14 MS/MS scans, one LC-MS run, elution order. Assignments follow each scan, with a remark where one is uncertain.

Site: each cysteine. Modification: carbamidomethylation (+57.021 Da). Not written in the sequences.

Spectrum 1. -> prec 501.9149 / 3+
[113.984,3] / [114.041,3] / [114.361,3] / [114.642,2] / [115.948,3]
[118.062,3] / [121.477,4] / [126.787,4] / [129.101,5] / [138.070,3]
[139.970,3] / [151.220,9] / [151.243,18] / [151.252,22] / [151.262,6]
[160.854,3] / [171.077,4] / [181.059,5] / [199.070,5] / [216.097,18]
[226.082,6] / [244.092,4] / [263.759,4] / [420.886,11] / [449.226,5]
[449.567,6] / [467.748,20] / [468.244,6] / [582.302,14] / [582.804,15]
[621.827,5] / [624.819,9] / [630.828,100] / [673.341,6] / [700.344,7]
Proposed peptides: {"NEPTQPRQSGSFR": 0.90}
Chemical formula: C62H98N22O22 | Monoisotopic mass: 1502.7226 Da | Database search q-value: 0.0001 | Source protein: PDZ and LIM domain protein 3 (PDLIM3, Q53GG5)
Fragment assignments: 630.828 [y11(2+)], 467.748 [y8(2+)], 216.097 [a2], 582.804 [y10(2+) 13C], 582.302 [y10(2+)], 420.886 [y11(3+)], 226.082 [b2-H2O], 621.827 [y11-H2O(2+)], 244.092 [b2]

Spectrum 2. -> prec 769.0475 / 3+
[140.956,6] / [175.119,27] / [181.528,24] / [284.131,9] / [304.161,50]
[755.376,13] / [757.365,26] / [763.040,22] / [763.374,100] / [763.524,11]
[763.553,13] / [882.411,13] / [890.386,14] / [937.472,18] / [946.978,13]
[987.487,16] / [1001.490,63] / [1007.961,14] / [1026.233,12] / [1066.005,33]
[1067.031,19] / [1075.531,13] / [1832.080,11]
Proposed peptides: {"GAGSIREAGGAFGKREQAEEER": 0.60}
Fragment assignments: 763.374 [precursor-NH3(3+)], 1001.490 [b20(2+)], 304.161 [y2], 1066.005 [b21(2+)], 175.119 [y1], 763.040 [precursor-H2O(3+)], 890.386 [y7], 882.411 [y16(2+)]

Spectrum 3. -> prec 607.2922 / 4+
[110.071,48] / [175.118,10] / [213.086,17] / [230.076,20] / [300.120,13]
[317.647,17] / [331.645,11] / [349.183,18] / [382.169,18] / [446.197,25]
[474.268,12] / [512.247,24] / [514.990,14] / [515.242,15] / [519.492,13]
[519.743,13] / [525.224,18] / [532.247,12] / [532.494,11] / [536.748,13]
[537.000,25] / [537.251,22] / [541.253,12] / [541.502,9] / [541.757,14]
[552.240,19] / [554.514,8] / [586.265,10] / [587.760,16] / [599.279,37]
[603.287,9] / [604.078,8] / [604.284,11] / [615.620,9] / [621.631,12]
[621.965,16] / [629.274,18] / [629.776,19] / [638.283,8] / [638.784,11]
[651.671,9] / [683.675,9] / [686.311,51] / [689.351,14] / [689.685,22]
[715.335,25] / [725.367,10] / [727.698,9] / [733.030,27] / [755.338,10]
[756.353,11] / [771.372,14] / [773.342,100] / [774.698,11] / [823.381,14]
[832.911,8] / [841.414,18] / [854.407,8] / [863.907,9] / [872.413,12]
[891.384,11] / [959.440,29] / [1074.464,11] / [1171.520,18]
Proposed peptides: {"NDMNAAKGLDSNKNEVNHAIDR": 0.90}
Chemical formula: C97H160N34O37S | Monoisotopic mass: 2425.1404 Da | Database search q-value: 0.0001 | Source protein: Leucine-rich repeat-containing protein 1 (LRRC1, Q9BTT6)
Fragment assignments: 110.071 [immonium H], 733.030 [y20(3+)], 689.685 [y19(3+) 13C], 230.076 [b2], 841.414 [y15(2+)], 771.372 [y21(3+)], 689.351 [y19(3+)], 474.268 [y4], 175.118 [y1], 725.367 [y6]
Likely interfering peptide: HGAVCHTGAPDATLHTVHPDSVSSSYSSR, 5+, precursor 607.48. Ions: 349.183 [y3], 512.247 [y4], 525.224 [b5], 599.279 [y5], 686.311 [y6], 773.342 [y7], 872.413 [y8], 891.384 [b9], 959.440 [y9], 1074.464 [y10], 1171.520 [y11]

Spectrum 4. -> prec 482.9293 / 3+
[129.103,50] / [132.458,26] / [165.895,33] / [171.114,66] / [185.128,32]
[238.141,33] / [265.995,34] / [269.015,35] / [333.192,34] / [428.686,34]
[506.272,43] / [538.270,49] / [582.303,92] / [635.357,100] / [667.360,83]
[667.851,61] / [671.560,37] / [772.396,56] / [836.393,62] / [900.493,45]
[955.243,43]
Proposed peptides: {"LGLAQKLM(+15.99)DQASR": 0.90}
Chemical formula: C60H107N19O20S | Monoisotopic mass: 1445.7660 Da | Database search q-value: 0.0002
Fragment assignments: 635.357 [y12-CH4SO(2+)], 582.303 [y10(2+)], 667.360 [y12(2+)], 171.114 [b2], 836.393 [y7], 538.270 [y9-NH3(2+)], 333.192 [y3]

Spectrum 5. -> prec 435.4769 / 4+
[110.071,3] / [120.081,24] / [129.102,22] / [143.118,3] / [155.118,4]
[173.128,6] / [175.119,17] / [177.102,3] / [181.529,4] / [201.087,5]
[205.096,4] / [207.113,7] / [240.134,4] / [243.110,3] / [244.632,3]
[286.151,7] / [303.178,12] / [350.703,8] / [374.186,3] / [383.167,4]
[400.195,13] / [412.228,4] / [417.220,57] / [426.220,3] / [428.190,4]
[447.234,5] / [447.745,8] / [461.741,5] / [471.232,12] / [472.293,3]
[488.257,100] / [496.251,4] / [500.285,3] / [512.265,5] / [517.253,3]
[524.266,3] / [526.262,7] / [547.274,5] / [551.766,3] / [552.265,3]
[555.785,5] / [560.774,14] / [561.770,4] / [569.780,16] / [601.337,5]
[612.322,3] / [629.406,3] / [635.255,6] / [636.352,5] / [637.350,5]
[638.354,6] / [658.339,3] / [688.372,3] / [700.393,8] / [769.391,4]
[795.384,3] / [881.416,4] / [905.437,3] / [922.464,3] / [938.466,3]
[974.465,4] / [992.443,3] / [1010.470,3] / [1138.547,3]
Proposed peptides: {"KEGGKFGFAESIANQR": 0.99}
Chemical formula: C76H119N23O24 | Monoisotopic mass: 1737.8798 Da | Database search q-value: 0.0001 | Source protein: Exosome complex component RRP45 (EXOSC9, Q06265)
Fragment assignments: 488.257 [y4], 417.220 [y3], 120.081 [immonium F], 175.119 [y1], 569.780 [b11(2+)], 560.774 [b11-H2O(2+)], 400.195 [y3-NH3], 471.232 [y4-NH3], 303.178 [y2], 526.262 [b10(2+)], 286.151 [y2-NH3], 461.741 [b9(2+)], 201.087 [internal AE], 601.337 [y5], 205.096 [internal FG], 240.134 [b2-H2O], 426.220 [b8(2+)], 243.110 [internal NQ], 177.102 [internal FG-CO], 1138.547 [b11], 244.632 [y4(2+)], 688.372 [y6], 500.285 [b5], 517.253 [b10-H2O(2+)]

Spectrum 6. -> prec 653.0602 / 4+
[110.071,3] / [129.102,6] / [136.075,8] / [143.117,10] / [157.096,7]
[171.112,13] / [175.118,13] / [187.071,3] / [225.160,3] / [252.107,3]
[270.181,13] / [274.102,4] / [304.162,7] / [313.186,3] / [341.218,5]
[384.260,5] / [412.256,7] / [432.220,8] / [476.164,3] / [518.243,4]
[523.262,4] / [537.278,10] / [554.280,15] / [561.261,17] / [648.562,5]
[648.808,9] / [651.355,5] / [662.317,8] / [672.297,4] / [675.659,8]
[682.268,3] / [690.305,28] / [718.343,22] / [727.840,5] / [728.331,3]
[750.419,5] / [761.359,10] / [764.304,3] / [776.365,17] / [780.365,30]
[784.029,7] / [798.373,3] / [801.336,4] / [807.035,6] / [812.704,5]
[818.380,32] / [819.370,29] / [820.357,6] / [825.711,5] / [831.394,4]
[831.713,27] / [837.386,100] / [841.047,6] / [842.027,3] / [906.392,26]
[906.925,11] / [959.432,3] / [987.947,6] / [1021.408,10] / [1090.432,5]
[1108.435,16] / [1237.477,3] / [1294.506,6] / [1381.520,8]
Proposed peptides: {"VGNGEQGRPYPMTDAERVDQAYR": 0.99}
Chemical formula: C109H169N35O38S | Monoisotopic mass: 2608.2088 Da | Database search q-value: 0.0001 | Source protein: Polypeptide N-acetylgalactosaminyltransferase 10 (GALNT10, Q86SR1)
Fragment assignments: 837.386 [y22(3+)], 818.380 [y21(3+)], 780.365 [y20(3+)], 718.343 [y18(3+)], 776.365 [y13(2+)], 554.280 [y9(2+)], 175.118 [y1], 537.278 [y4], 761.359 [y19(3+)], 648.808 [precursor-NH3(4+)], 675.659 [y17(3+)], 662.317 [y11(2+)], 136.075 [immonium Y], 157.096 [b2], 129.102 [a2], 648.562 [precursor-H2O(4+)], 727.840 [y12(2+)], 187.071 [internal GE]
Likely interfering peptide: GLVAAYSGESDSEEEQER, 3+, precursor 652.62. Ions: 171.112 [b2], 270.181 [b3], 304.162 [y2], 341.218 [b4], 412.256 [b5], 432.220 [y3], 561.261 [y4], 690.305 [y5], 1021.408 [y8], 1108.435 [y9], 1237.477 [y10], 1294.506 [y11]

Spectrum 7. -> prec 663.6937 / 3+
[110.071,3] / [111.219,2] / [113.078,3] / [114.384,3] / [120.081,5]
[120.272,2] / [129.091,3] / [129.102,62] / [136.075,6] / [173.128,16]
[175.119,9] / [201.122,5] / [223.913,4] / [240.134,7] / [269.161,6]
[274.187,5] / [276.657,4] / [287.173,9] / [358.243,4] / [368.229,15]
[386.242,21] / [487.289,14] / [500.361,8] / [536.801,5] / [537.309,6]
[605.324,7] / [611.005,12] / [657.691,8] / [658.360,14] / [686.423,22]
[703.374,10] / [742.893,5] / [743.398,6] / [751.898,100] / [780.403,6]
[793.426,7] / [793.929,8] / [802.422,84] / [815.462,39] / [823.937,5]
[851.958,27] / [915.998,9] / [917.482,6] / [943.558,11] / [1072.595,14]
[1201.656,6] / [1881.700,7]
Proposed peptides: {"GTKVTPGFEEKEGELLVR": 0.99}
Chemical formula: C88H145N23O29 | Monoisotopic mass: 1988.0579 Da | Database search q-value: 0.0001 | Source protein: Malonate--CoA ligase ACSF3, mitochondrial (ACSF3, Q4G176)
Fragment assignments: 751.898 [y13(2+)], 802.422 [y14(2+)], 815.462 [y7], 851.958 [y15(2+)], 686.423 [y6], 386.242 [b4], 173.128 [internal VT-CO], 368.229 [b4-H2O], 1072.595 [y9], 487.289 [b5], 611.005 [y16(3+)], 943.558 [y8], 703.374 [y12(2+)], 287.173 [b3], 915.998 [y16(2+)], 175.119 [y1], 500.361 [y4], 793.929 [y14-H2O(2+) 13C], 657.691 [precursor-H2O(3+)], 793.426 [y14-H2O(2+)], 269.161 [b3-H2O], 1201.656 [y10], 917.482 [b9], 743.398 [y13-H2O(2+) 13C], 120.081 [immonium F], 201.122 [internal VT], 742.893 [y13-H2O(2+)], 274.187 [y2], 536.801 [y9(2+)]

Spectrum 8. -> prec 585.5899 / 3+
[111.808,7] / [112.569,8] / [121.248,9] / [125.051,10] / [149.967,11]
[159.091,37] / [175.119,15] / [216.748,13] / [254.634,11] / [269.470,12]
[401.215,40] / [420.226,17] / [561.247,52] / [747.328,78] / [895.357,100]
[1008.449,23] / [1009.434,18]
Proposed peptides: {"SGRDSGYGDIWCPER": 0.90}
Chemical formula: C73H107N23O26S | Monoisotopic mass: 1753.7478 Da | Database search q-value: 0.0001 | Source protein: LIM domain only protein 7 (LMO7, Q8WWI1)
Fragment assignments: 895.357 [b9], 747.328 [y5], 561.247 [y4], 401.215 [y3], 159.091 [immonium W], 1008.449 [b10], 175.119 [y1]

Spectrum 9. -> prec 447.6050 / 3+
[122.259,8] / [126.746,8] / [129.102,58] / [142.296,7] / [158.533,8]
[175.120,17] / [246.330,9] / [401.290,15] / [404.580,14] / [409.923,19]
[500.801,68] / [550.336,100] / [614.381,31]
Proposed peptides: {"(+42.01)-AKVNITRDLIR": 0.98}
Chemical formula: C58H105N19O17 | Monoisotopic mass: 1339.7936 Da | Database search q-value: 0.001 | Source protein: WD and tetratricopeptide repeats protein 1 (WDTC1, Q8N5D0)
Fragment assignments: 550.336 [y9(2+)], 500.801 [y8(2+)], 614.381 [y10(2+)], 409.923 [y10(3+)], 175.120 [y1], 401.290 [y3]

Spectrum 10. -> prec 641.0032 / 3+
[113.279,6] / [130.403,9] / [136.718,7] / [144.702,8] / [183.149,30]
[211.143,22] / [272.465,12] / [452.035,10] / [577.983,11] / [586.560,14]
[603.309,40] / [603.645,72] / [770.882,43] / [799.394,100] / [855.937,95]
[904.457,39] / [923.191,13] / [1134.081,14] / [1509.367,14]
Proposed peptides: {"LPLGPCPRAEGLGEAEVR": 0.90}
Chemical formula: C82H137N25O26S | Monoisotopic mass: 1919.9887 Da | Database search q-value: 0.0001 | Source protein: WD repeat-containing protein 81 (WDR81, Q562E7)
Fragment assignments: 799.394 [y15(2+)], 855.937 [y16(2+)], 770.882 [y14(2+)], 603.309 [y5], 904.457 [y17(2+)], 183.149 [a2], 211.143 [b2]

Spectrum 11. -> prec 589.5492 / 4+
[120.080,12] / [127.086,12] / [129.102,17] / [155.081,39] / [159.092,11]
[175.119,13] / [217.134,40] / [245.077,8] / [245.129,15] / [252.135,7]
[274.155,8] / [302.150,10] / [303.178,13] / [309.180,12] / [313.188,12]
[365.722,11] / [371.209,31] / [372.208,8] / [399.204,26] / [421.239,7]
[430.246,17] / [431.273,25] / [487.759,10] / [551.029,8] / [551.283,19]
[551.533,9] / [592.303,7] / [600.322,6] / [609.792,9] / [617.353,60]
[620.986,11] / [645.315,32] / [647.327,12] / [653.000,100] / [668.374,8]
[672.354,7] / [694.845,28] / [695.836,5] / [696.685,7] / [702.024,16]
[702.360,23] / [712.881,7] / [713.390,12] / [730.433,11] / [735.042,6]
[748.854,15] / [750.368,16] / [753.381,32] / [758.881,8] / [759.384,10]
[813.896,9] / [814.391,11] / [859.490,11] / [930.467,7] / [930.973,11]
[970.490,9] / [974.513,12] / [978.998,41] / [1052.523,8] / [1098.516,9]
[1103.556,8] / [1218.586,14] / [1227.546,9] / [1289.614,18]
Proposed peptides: {"PGPFPSKQQVADEDEIWKQR": 0.90}
Chemical formula: C105H159N29O33 | Monoisotopic mass: 2354.1655 Da
Fragment assignments: 653.000 [y16(3+)], 617.353 [y4], 978.998 [y16(2+)], 217.134 [internal PF-CO], 155.081 [b2], 753.381 [y19(3+)], 645.315 [y10(2+)], 371.209 [a4], 694.845 [y11(2+)], 399.204 [b4], 431.273 [y3], 702.360 [y17(3+) 13C], 551.283 [y18(4+) 13C], 1289.614 [y10], 430.246 [y6(2+)], 702.024 [y17(3+)], 750.368 [y12-NH3(2+)], 245.129 [internal PF], 748.854 [b14(2+)], 1218.586 [y9], 303.178 [y2], 175.119 [y1], 974.513 [y7], 313.188 [internal PSK], 127.086 [a2], 309.180 [y4(2+)], 120.080 [immonium F], 859.490 [y6], 365.722 [y5(2+)], 930.973 [y15(2+) 13C], 730.433 [y5], 814.391 [y13-NH3(2+)], 159.092 [immonium W], 487.759 [y7(2+)], 759.384 [y12(2+) 13C], 302.150 [internal GPF], 609.792 [y9(2+)], 551.533 [y18(4+) 13C2], 970.490 [y16-NH3(2+)], 813.896 [y13-H2O(2+)], 551.029 [y18(4+)], 1103.556 [y8], 758.881 [y12(2+)], 1052.523 [y17(2+)], 668.374 [internal PSKQQV], 245.077 [internal DE], 252.135 [b3], 930.467 [y15(2+)], 421.239 [y6-H2O(2+)], 600.322 [y4-NH3]

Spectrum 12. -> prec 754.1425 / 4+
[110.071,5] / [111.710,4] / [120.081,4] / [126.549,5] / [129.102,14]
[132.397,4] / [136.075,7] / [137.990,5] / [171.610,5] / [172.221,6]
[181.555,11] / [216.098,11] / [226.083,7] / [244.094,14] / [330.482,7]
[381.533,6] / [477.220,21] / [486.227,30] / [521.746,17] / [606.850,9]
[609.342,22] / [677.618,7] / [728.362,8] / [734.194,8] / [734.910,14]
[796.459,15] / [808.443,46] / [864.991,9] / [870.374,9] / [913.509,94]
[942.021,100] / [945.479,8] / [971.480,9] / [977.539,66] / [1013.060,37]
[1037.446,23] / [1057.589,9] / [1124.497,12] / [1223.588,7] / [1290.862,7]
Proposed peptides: {"NEAKTGADTTAAGPLFQQRPYPSPGAVLR": 0.90}
Chemical formula: C132H209N39O42 | Monoisotopic mass: 3012.5417 Da | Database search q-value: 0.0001 | Source protein: Polyglutamine-binding protein 1 (PQBP1, O60828)
Fragment assignments: 942.021 [y17(2+)], 913.509 [y16(2+)], 977.539 [y18(2+)], 808.443 [y14(2+)], 1013.060 [y19(2+)], 486.227 [b10-H2O(2+)], 609.342 [y16(3+)], 521.746 [b11-H2O(2+)], 734.910 [y13(2+)], 244.094 [b2], 216.098 [a2], 864.991 [y15(2+)], 606.850 [y11(2+)], 226.083 [b2-H2O], 136.075 [immonium Y], 120.081 [immonium F]

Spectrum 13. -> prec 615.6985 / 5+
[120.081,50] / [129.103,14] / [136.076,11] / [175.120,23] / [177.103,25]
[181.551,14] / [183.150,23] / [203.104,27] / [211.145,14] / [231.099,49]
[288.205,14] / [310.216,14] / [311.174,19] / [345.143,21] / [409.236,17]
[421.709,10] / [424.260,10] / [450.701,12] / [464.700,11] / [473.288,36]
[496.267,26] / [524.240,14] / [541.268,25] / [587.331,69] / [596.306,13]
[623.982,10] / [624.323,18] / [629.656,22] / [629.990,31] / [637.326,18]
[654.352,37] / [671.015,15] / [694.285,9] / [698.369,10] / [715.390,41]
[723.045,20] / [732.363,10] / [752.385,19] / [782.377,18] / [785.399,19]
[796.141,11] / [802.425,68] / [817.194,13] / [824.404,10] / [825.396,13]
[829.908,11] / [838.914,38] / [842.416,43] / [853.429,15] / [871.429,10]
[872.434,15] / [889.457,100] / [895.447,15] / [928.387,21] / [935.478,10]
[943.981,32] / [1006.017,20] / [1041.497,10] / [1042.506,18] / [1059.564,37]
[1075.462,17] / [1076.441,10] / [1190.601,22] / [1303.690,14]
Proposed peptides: {"IPQDHSESFFPLLTNEHTEDLQSPHR": 0.90}
Chemical formula: C135H200N38O45 | Monoisotopic mass: 3073.4530 Da | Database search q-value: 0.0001 | Source protein: Adhesion G protein-coupled receptor L3 (ADGRL3, Q9HAR2)
Fragment assignments: 120.081 [immonium F], 838.914 [y14(2+)], 943.981 [y16(2+)], 629.990 [y16(3+) 13C], 496.267 [y4], 175.120 [y1], 183.150 [a2], 629.656 [y16(3+)], 782.377 [y13(2+)], 624.323 [y5], 409.236 [y3], 895.447 [y15(2+)], 211.145 [b2], 829.908 [y14-H2O(2+)], 935.478 [y16-NH3(2+)], 694.285 [internal PQDHSE]
Likely interfering peptide: TENPVIMGLSSQNGQLR, 3+, precursor 615.32. Ions: 231.099 [b2], 288.205 [y2], 345.143 [b3], 473.288 [y4], 541.268 [b5], 587.331 [y5], 654.352 [b6], 715.390 [y6], 802.425 [y7], 842.416 [b8], 889.457 [y8], 1059.564 [y10], 1190.601 [y11], 1303.690 [y12]

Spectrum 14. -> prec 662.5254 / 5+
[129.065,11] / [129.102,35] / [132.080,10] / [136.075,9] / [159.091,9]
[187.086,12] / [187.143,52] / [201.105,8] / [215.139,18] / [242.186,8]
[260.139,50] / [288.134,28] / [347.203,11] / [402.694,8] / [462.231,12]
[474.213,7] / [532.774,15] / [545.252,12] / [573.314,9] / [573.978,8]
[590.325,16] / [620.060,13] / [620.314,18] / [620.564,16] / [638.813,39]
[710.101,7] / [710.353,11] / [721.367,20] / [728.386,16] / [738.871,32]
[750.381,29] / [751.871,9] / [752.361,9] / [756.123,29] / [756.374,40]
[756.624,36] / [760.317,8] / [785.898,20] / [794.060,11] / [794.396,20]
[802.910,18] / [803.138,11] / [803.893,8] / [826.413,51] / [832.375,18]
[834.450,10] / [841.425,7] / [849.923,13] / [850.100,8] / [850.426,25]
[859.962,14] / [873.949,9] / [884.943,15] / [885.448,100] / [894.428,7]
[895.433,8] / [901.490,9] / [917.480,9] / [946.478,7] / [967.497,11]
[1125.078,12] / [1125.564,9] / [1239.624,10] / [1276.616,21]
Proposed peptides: {"TWGQKCAPMSDLTDLKSLPDTELMKDTAR": 0.99}
Chemical formula: C140H230N38O48S3 | Monoisotopic mass: 3307.5887 Da | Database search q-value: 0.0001 | Source protein: Proliferation marker protein Ki-67 (MKI67, P46013)
Fragment assignments: 187.143 [internal LT-CO], 826.413 [y22(3+)], 260.139 [a2], 638.813 [y11(2+)], 738.871 [y13(2+)], 750.381 [y20(3+)], 288.134 [b2], 1276.616 [y11], 721.367 [y6], 794.396 [y21(3+) 13C], 215.139 [internal LT], 832.375 [b7], 590.325 [y5], 532.774 [y9(2+)], 462.231 [y4], 1125.078 [y20(2+)], 347.203 [y3], 967.497 [y17(2+)], 794.060 [y21(3+)], 834.450 [y7], 159.091 [immonium W], 573.314 [y15(3+)], 850.100 [y23(3+)], 242.186 [internal LK], 474.213 [internal GQKC]

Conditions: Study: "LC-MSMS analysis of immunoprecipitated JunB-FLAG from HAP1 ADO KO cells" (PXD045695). Derived from Homo sapiens. The study asks whether N-terminal cysteine proteins are acetylated by NatA or oxidised by the oxygen-sensing enzyme ADO. Here, FLAG-tagged JunB was immunoprecipitated from ADO knockout HAP1 cells treated with control siRNA or siRNA against NAA10 or NAA20, with two biological replicates each. The JunB N-terminal acetylation status was then determined by LC-MS/MS. Recorded for this sample: strain: HAP1; material: cells; genotype: ADO knockout, transfected with JUNB-FLAG plasmid; health: chronic myelogenous leukemia derived cell line; treatment: non-targeting control siRNA; dose: 25 nM siRNA; medium: IMDM; extract: JUNB-FLAG immunoprecipitation (Flag-Trap), Arg-C digest. Spectra from Orbitrap Eclipse, fragmentation method HCD.